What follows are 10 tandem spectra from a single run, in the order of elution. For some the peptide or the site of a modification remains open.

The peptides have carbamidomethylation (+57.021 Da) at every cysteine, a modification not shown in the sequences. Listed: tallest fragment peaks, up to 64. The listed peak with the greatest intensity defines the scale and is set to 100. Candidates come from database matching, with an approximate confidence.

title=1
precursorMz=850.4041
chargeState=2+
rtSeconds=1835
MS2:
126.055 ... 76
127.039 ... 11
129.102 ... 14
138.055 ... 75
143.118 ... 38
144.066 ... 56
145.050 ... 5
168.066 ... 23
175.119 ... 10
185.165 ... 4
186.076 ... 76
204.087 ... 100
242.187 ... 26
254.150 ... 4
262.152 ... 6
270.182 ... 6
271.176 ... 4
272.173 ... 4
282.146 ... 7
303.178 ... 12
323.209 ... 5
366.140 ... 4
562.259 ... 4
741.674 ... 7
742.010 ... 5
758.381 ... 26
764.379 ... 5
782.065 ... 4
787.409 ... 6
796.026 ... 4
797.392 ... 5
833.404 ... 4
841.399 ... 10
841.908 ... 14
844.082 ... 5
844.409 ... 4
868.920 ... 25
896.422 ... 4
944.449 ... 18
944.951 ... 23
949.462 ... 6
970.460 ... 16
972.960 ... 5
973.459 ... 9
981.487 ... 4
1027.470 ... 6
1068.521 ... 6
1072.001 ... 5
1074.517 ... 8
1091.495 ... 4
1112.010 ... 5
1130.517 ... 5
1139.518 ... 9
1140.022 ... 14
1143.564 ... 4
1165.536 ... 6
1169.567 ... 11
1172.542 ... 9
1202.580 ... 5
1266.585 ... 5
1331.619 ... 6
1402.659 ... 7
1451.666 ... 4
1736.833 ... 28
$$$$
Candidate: QSSEVTSSSSASTSVQK [tentative, 60%]
Assigned peaks:
* 981.487 = y10
* 1068.521 = y11 +S
* 1169.567 = y12 +T
* 129.102 = y1-H2O
* 841.399 = parent-H2O^2+
* 841.908 = parent-H2O^2+ 13C

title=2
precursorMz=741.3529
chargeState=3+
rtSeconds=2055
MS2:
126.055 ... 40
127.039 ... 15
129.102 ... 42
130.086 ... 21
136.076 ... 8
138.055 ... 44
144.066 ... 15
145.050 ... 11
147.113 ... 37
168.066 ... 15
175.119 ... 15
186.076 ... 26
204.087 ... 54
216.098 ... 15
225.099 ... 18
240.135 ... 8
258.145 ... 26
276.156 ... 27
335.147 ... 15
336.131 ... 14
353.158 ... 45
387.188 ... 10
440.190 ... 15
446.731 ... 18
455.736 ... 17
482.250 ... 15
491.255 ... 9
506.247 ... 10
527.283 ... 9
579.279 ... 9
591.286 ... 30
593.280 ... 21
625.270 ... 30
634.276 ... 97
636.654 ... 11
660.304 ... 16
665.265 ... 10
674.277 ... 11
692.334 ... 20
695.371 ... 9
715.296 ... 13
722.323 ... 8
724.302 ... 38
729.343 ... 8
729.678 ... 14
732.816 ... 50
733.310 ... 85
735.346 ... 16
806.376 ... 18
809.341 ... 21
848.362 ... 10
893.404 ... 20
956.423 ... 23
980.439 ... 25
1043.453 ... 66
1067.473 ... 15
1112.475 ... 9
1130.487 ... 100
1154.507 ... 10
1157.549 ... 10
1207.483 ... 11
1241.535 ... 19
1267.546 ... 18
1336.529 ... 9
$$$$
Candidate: VPTAASPANTASSSSSNTGSGGGTR [fairly confident, 90%]
Elemental formula: C86H144N30O39 | Calculated mass: 2221.0207 Da | Backbone bonds with an ion: 11 of 24
Assigned peaks:
* 175.119 = y1 +R
* 591.286 = y7
* 692.334 = y8 +T
* 806.376 = y9 +N
* 893.404 = y10 +S
* 980.439 = y11 +S
* 1067.473 = y12 +S
* 1154.507 = y13 +S
* 1241.535 = y14 +S
* 527.283 = b6
* 695.371 = b8 +PA
* 735.346 = parent-H2O^3+
Another precursor seems to contribute: TNHSSFSESTEEK [z=2] - y1 147.113, b2 216.098, y2 276.156, b3 353.158, b4 440.190, y4 506.247, y5 593.280, y6 722.323, y8 956.423, y9 1043.453, y10 1130.487, b11 1207.483, y11 1267.546, b12 1336.529

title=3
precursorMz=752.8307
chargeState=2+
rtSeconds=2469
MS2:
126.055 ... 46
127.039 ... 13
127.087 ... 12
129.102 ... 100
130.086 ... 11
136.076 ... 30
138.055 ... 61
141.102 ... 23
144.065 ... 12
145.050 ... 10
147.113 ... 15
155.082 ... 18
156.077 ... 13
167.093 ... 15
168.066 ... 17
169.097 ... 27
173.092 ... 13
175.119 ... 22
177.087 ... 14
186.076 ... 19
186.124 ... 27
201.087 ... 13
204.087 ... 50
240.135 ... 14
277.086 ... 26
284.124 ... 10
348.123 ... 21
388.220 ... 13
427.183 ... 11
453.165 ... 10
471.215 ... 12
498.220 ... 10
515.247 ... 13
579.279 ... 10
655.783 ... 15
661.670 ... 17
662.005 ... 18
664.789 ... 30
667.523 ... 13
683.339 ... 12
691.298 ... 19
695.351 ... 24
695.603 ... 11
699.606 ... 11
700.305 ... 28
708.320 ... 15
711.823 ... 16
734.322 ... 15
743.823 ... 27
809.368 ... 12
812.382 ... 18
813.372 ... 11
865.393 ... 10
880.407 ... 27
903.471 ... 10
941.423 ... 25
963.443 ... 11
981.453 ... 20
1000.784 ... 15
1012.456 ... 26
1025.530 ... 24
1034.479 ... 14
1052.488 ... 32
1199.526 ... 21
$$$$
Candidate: GKYTEETATAM[Oxidation]EAS [confident, 99%]
Elemental formula: C61H97N15O27S | Calculated mass: 1503.6399 Da | Backbone bonds with an ion: 10 of 13 | From protein: Ribosomal protein L26 (RpL26, Q5UAR3)
Assigned peaks:
* 177.087 = y2 +AS
* 453.165 = y4 +M[Oxidation]E
* 186.124 = b2 +GK
* 579.279 = b5 +YTE
* 708.320 = b6 +E
* 809.368 = b7 +T
* 880.407 = b8 +A
* 981.453 = b9 +T
* 1052.488 = b10 +A
* 1199.526 = b11 +M[Oxidation]
* 664.789 = b12^2+ +E
* 700.305 = b13^2+ +A
* 169.097 = b2-NH3
* 691.298 = b6-NH3
* 963.443 = b9-H2O
* 1034.479 = b10-H2O
* 655.783 = b12-H2O^2+
* 743.823 = parent-H2O^2+
* 348.123 = int. AM[Oxidation]E
* 136.076 = imm. Y

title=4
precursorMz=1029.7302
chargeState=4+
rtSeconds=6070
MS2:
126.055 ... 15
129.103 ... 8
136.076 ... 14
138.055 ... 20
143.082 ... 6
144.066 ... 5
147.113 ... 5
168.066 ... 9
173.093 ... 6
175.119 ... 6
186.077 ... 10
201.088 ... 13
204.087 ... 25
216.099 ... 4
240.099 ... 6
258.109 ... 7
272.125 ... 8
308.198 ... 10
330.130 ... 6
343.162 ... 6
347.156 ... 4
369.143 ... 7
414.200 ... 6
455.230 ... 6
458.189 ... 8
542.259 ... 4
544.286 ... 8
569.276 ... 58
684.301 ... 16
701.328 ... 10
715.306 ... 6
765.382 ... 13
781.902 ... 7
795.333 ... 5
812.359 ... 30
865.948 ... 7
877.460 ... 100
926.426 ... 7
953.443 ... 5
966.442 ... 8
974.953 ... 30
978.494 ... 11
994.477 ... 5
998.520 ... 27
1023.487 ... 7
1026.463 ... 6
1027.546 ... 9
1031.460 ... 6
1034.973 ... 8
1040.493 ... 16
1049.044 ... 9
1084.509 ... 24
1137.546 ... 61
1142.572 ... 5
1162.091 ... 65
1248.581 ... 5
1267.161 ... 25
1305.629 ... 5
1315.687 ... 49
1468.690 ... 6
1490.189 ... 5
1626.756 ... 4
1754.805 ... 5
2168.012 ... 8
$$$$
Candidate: AAEAAQSAYYDPNRPQTAYVPPPYNDQPPTYQESTSK [fairly confident, 90%]
Elemental formula: C182H263N47O63 | Calculated mass: 4114.8821 Da | Backbone bonds with an ion: 14 of 36
Assigned peaks:
* 147.113 = y1 +K
* 1040.493 = y9
* 1137.546 = y10 +P
* 569.276 = y10^2+
* 1754.805 = y15
* 926.426 = y16^2+ +P
* 974.953 = y17^2+ +P
* 143.082 = b2 +AA
* 272.125 = b3 +E
* 343.162 = b4 +A
* 414.200 = b5 +A
* 542.259 = b6 +Q
* 1026.463 = b10
* 953.443 = b18^2+
* 1034.973 = b19^2+ +Y
* 2168.012 = b20 +V
* 1084.509 = b20^2+
* 1490.189 = b27^2+
* 129.103 = y1-H2O
* 1248.581 = y11-NH3
* 966.442 = y17-NH3^2+
* 455.230 = int. PPPY
* 684.301 = int. PPPYND
* 715.306 = int. PPYNDQ
* 136.076 = imm. Y
Another precursor seems to contribute: AEEQPPLPETPPAPAPPARPEELEPGSQR [z=3] - y1 175.119, b2 201.088, b3 330.130, b4 458.189, y5 544.286, b7 765.382

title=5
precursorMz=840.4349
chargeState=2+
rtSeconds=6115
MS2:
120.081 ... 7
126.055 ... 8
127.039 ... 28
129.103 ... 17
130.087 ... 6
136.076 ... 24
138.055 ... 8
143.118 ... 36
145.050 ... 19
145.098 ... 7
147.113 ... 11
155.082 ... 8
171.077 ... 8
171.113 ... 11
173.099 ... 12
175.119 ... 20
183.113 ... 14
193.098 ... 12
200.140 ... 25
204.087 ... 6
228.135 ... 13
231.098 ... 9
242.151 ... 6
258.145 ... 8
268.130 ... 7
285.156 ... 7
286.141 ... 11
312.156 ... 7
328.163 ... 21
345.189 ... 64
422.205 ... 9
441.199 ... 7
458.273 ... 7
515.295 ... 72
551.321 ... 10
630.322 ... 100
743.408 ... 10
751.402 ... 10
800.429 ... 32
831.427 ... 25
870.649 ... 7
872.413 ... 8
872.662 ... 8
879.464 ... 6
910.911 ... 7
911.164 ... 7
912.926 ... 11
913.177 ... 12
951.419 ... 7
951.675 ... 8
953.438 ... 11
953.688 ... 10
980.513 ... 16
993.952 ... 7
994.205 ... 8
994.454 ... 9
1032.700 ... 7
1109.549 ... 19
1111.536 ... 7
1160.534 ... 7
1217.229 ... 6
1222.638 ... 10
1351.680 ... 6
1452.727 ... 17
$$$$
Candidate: QVTELETQAEYLQK [confident, 99%]
Elemental formula: C73H118N18O27 | Calculated mass: 1678.8414 Da | Backbone bonds with an ion: 9 of 13
Assigned peaks:
* 147.113 = y1 +K
* 551.321 = y4 +YLQ
* 751.402 = y6 +AE
* 879.464 = y7 +Q
* 980.513 = y8 +T
* 1109.549 = y9 +E
* 1222.638 = y10 +L
* 1351.680 = y11 +E
* 1452.727 = y12 +T
* 228.135 = b2 +QV
* 129.103 = y1-H2O
* 130.087 = y1-NH3
* 258.145 = y2-NH3
* 312.156 = b3-NH3
* 441.199 = b4-NH3
* 1111.536 = b10-H2O
* 200.140 = a2
* 831.427 = parent-H2O^2+
* 136.076 = imm. Y

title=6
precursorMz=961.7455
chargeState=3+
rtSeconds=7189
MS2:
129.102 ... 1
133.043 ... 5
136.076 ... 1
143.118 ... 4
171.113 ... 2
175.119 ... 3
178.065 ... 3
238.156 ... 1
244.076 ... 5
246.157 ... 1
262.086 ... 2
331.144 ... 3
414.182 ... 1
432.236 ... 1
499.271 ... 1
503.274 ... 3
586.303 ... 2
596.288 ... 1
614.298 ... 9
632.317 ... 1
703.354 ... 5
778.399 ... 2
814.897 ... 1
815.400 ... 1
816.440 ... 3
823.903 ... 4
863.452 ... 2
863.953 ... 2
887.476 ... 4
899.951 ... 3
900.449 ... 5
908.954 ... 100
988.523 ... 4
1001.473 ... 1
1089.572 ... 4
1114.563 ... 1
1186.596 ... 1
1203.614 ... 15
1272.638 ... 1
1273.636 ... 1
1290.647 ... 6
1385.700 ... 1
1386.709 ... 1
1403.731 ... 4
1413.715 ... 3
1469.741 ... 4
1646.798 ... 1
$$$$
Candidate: DGQYEDDRQCDKFFECVDGVATTK [tentative, 60%]
Assigned peaks:
* 129.102 = y1-H2O
* 133.043 = imm. C(cam)
* 136.076 = imm. Y

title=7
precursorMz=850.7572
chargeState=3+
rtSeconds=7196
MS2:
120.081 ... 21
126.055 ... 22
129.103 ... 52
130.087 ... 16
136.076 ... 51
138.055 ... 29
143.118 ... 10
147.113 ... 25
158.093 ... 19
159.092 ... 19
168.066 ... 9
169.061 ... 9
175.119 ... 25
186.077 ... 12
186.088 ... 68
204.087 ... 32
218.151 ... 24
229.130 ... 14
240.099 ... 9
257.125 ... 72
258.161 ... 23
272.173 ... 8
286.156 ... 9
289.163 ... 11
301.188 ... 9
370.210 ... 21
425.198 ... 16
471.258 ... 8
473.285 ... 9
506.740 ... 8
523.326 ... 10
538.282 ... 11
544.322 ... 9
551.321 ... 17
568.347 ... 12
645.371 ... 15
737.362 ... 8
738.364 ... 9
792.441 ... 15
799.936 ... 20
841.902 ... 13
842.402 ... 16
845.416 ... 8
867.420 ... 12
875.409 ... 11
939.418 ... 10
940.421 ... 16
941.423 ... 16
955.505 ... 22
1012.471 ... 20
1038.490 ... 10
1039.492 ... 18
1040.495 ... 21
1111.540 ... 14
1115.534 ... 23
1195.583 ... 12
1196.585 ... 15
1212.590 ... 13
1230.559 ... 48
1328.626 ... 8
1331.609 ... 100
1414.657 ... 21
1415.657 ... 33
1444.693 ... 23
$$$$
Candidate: MGVHIQNSPFNITVHEQEVGDAK [fairly confident, 90%]
Elemental formula: C110H172N32O36S | Calculated mass: 2549.2333 Da | Backbone bonds with an ion: 9 of 22
Assigned peaks:
* 147.113 = y1 +K
* 218.151 = y2 +A
* 875.409 = y8
* 1012.471 = y9 +H
* 506.740 = y9^2+
* 1212.590 = y11 +TV
* 425.198 = b4
* 538.282 = b5 +I
* 867.420 = b8 +QNS
* 1111.540 = b10 +PF
* 129.103 = y1-H2O
* 130.087 = y1-NH3
* 471.258 = y5-H2O
* 120.081 = imm. F

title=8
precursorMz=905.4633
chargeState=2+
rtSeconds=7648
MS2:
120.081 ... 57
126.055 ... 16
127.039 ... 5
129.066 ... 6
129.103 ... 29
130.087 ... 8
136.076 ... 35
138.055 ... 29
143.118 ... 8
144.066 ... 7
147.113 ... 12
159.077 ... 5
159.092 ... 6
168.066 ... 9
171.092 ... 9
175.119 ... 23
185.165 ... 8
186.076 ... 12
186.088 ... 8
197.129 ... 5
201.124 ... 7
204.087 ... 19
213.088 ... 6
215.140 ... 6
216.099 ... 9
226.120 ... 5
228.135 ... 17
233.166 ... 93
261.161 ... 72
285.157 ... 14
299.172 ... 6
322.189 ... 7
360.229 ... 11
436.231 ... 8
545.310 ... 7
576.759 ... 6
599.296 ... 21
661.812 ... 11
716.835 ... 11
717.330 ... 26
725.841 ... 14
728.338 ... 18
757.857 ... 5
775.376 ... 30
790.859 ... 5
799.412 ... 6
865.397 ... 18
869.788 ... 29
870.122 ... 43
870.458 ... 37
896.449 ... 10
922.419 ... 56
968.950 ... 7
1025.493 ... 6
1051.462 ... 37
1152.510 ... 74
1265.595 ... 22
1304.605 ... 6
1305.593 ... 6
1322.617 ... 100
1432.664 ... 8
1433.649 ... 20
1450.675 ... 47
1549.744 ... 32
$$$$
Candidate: FIVQGLTEGHEYNFR [confident, 99%]
Elemental formula: C83H120N22O24 | Calculated mass: 1808.8846 Da | Backbone bonds with an ion: 13 of 14
Assigned peaks:
* 175.119 = y1 +R
* 322.189 = y2 +F
* 436.231 = y3 +N
* 599.296 = y4 +Y
* 728.338 = y5 +E
* 865.397 = y6 +H
* 922.419 = y7 +G
* 1051.462 = y8 +E
* 1152.510 = y9 +T
* 576.759 = y9^2+
* 1265.595 = y10 +L
* 1322.617 = y11 +G
* 661.812 = y11^2+
* 1450.675 = y12 +Q
* 725.841 = y12^2+
* 1549.744 = y13 +V
* 775.376 = y13^2+
* 261.161 = b2 +FI
* 360.229 = b3 +V
* 545.310 = b5 +QG
* 1304.605 = y11-H2O
* 1305.593 = y11-NH3
* 1432.664 = y12-H2O
* 1433.649 = y12-NH3
* 716.835 = y12-H2O^2+
* 717.330 = y12-NH3^2+
* 233.166 = a2
* 896.449 = parent-H2O^2+
* 186.088 = int. QG
* 197.129 = int. LT-H2O
* 215.140 = int. LT
* 228.135 = int. VQ
* 285.157 = int. VQG
* 299.172 = int. QGL
* 120.081 = imm. F
* 136.076 = imm. Y

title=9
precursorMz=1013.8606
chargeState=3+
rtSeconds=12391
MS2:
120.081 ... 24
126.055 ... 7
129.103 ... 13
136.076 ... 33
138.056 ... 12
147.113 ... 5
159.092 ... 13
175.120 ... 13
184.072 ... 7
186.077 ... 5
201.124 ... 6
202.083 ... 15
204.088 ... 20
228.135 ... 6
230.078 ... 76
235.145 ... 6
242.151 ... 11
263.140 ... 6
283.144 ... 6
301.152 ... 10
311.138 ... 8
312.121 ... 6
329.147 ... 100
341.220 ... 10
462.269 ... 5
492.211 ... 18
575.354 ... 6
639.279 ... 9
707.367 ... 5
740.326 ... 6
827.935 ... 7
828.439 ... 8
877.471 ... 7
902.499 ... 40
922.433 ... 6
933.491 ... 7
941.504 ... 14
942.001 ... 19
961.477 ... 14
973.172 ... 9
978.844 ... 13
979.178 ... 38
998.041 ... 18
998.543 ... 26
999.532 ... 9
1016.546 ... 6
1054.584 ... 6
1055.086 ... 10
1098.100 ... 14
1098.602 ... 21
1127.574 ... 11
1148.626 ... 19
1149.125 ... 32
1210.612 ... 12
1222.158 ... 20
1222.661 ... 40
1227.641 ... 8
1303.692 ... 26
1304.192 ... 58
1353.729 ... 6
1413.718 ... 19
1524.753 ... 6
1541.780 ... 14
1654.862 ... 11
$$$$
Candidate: TVTVTDALQSRGPSIQVMPGMQCYMIR [tentative, 60%]
Assigned peaks:
* 175.120 = y1 +R
* 201.124 = b2 +TV
* 1413.718 = b14
* 707.367 = b14^2+
* 1654.862 = b16 +IQ
* 827.935 = b16^2+
* 877.471 = b17^2+ +V
* 283.144 = y4-NH3^2+
* 136.076 = imm. Y
* 828.439 = b16^2+ 13C

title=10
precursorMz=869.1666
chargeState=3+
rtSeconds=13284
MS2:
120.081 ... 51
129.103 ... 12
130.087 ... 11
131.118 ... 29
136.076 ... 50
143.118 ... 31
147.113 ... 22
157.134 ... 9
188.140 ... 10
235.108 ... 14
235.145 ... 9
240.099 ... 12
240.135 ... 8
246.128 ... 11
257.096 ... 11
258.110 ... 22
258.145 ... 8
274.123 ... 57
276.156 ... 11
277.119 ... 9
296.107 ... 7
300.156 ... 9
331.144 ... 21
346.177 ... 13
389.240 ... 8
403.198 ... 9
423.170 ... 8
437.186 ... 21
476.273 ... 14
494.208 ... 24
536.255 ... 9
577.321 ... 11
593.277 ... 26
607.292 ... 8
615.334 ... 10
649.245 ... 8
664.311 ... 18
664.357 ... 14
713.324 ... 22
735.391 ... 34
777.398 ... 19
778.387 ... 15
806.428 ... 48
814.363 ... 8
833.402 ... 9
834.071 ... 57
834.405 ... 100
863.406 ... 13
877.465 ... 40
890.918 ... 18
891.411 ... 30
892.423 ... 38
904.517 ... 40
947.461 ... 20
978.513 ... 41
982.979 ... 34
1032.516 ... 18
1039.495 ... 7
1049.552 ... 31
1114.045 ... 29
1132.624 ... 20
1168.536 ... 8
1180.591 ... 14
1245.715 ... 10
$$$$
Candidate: YAEPFAVGLVTVLIDIPYDIVAVK [fairly confident, 90%]
Elemental formula: C126H197N25O34 | Calculated mass: 2604.4455 Da | Backbone bonds with an ion: 6 of 23 | From protein: DUF7802 domain-containing protein (A0A8R2AVK2)
Assigned peaks:
* 147.113 = y1 +K
* 904.517 = y8
* 1132.624 = y10 +DI
* 1245.715 = y11 +I
* 235.108 = b2 +YA
* 778.387 = b7
* 129.103 = y1-H2O
* 130.087 = y1-NH3
* 120.081 = imm. F
* 136.076 = imm. Y
Another precursor seems to contribute: LCYVALDFEQEMQTAAASTSLEK [z=3] - b2 274.123, y2 276.156, y3 389.240, b3 437.186, y4 476.273, b4 536.255, y5 577.321, b5 607.292, y6 664.357, y7 735.391, y8 806.428, y9 877.465, y10 978.513

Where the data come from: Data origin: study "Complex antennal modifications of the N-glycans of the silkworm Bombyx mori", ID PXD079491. Sample from Bombyx mori. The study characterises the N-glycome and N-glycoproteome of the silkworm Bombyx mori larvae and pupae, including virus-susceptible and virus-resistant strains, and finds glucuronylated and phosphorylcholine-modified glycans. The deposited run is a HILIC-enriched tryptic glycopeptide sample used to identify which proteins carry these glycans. The sample: extract: HILIC glycopeptide enrichment, trypsin in-solution digest. The enzyme used for digestion was trypsin. Fragment spectra were generated by HCD and measured on Q Exactive HF.